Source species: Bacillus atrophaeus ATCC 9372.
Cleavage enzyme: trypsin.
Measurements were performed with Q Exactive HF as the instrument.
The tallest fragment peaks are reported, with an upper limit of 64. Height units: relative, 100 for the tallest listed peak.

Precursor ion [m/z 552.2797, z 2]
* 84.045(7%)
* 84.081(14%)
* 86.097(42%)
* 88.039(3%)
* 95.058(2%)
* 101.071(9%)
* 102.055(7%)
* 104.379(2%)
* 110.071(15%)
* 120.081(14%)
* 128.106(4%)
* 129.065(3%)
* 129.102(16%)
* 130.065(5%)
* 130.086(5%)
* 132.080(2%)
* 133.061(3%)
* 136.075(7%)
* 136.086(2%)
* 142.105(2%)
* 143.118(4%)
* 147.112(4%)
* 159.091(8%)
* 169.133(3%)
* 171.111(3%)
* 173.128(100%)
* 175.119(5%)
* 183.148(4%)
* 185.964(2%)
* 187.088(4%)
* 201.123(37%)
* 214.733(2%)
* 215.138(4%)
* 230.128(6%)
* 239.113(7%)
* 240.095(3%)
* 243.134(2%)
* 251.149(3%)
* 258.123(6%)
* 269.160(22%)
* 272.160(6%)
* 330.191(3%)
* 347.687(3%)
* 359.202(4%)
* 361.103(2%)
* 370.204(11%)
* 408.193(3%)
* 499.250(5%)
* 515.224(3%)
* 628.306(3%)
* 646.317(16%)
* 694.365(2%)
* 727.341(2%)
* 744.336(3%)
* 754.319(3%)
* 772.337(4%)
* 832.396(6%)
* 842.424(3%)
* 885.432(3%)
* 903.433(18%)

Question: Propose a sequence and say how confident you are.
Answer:
* TVAWFETHL	99%

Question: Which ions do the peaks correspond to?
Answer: y2 (269.160); y3 (370.204); y4 (499.250); y5 (646.317); y6 (832.396); y7 (903.433); b2 (201.123); b3 (272.160); y2-H2O (251.149); y5-H2O (628.306); a2 (173.128); VA-CO internal (143.118); VA internal (171.111); AW-CO internal (230.128); TH internal (239.113); AW internal (258.123); FETH internal (515.224); imm. E-H2O (84.045); imm. L/I (86.097); imm. E (102.055); imm. H (110.071); imm. F (120.081); imm. W (159.091)

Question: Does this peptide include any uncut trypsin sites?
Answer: No site was missed.

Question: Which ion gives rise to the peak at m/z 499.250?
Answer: The ion y4 accounts for m/z 499.250: the last 4 residues (ETHL), charge 1+.